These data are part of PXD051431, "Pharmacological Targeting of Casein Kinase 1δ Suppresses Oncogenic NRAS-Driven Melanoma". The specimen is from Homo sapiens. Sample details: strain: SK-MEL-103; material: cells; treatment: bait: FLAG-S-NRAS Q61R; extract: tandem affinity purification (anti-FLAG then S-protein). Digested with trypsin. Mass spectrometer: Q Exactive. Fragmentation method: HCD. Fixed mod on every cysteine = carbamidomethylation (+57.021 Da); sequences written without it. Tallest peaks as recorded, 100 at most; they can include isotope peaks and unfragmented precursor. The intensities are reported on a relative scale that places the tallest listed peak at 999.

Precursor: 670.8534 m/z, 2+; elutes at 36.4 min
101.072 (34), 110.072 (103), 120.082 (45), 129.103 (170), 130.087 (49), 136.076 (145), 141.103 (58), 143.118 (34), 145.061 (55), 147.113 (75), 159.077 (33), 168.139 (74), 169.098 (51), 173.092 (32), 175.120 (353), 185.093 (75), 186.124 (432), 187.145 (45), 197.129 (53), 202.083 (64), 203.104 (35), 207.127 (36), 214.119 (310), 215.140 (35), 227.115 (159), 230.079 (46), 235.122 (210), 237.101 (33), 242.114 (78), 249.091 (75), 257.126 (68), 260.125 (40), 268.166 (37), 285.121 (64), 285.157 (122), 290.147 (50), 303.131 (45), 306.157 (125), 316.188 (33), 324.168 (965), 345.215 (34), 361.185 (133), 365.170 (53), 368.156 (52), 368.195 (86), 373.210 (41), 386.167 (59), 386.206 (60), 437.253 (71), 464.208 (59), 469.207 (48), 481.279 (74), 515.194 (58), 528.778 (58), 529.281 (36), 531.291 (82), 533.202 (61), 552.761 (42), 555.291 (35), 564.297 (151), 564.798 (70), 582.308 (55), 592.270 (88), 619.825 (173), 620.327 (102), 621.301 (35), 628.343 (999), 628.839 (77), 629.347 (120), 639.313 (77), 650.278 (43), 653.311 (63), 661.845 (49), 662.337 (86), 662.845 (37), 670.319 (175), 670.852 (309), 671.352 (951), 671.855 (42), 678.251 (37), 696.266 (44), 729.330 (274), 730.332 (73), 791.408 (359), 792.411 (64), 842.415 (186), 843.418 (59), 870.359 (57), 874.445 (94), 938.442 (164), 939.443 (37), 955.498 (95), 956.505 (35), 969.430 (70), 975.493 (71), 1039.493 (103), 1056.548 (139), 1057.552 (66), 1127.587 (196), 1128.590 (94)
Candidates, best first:
1. NVATLLHQSSDR	very strong, 99%
Modifications: none
Molecular formula: C55H93N19O20
Calculated monoisotopic mass: 1339.6844 Da
Precursor mass error: +5.8 ppm
Matched intensity: 34%
Backbone bonds with an ion: 9 of 11
Species: Homo sapiens
Precursor neutral mass: 1339.692 Da
Cleavage: one end was not made by the enzyme
Residues whose order the peaks leave open: N1-V2
Annotated peaks: 101.072 [immonium Q], 110.072 [immonium H], 175.120 [y1+], 186.124 [a2+], 214.119 [b2+], 285.121 [int QSS-H2O], 285.157 [b3+], 290.147 [y2+], 303.131 [int QSS], 365.170 [y6++], 368.195 [b4-H2O+], 386.206 [b4+], 464.208 [y4+], 481.279 [b5-H2O+], 528.778 [y9++], 529.281 [y9++ M+1], 555.291 [y10-H2O++], 564.297 [y10++], 564.798 [y10++ M+1], 592.270 [y5+], 661.845 [parent-H2O++], 662.337 [parent-NH3++], 670.852 [parent++], 729.330 [y6+], 730.332 [y6+ M+1], 842.415 [y7+], 843.418 [y7+ M+1], 955.498 [y8+], 956.505 [y8+ M+1], 1056.548 [y9+], 1057.552 [y9+ M+1], 1127.587 [y10+], 1128.590 [y10+ M+1]